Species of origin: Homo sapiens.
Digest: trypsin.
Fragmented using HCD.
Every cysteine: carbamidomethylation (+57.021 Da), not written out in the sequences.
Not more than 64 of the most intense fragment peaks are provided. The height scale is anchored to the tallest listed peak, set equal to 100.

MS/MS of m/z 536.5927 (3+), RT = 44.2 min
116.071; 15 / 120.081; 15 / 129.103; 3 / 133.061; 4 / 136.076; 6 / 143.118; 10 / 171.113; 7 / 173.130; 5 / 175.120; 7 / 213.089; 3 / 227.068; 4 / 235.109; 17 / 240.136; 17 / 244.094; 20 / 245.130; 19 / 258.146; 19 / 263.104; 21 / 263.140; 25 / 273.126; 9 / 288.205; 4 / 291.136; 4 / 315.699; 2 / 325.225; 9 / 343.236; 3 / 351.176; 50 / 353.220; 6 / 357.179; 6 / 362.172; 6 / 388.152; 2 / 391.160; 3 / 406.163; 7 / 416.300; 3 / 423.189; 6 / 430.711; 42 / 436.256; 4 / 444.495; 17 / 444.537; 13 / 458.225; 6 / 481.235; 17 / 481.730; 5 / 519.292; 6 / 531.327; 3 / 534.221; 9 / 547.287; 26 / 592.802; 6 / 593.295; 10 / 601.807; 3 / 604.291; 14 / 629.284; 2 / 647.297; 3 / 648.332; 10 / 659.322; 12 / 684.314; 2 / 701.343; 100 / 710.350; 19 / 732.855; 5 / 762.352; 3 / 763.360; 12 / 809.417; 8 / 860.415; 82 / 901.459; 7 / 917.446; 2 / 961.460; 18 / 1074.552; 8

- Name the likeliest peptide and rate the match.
  (+42.01)-TFDQLTPDESKER
Conf.: near certain, 99%

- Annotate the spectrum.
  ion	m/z
a1	116.071
imm F	120.081
y1	175.120
internal PD	213.089
internal FD-CO	235.109
internal KE-H2O	240.136
internal DQ	244.094
internal KE	258.146
internal FD	263.104
a2	263.140
b2-H2O	273.126
b2	291.136
internal DQL	357.179
b3-H2O	388.152
internal FDQ	391.160
b3	406.163
y7++	430.711
internal DQLT	458.225
y8++	481.235
y4	519.292
b4	534.221
y10-H2O++	592.802
y10-NH3++	593.295
y10++	601.807
y5	648.332
y11++	659.322
y12++	732.855
y6	763.360
y7	860.415
y8	961.460
y9	1074.552

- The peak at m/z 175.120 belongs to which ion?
  That's y1 at m/z 175.120, in other words the last residue (R), charge 1+.

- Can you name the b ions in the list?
  b2, b3 and b4.

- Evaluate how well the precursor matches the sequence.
  Taking 536.5898 as the calculated m/z, the error equals +5.5 ppm.

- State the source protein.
  Reticulocalbin-1 (RCN1, Q15293), residues 71 to 83.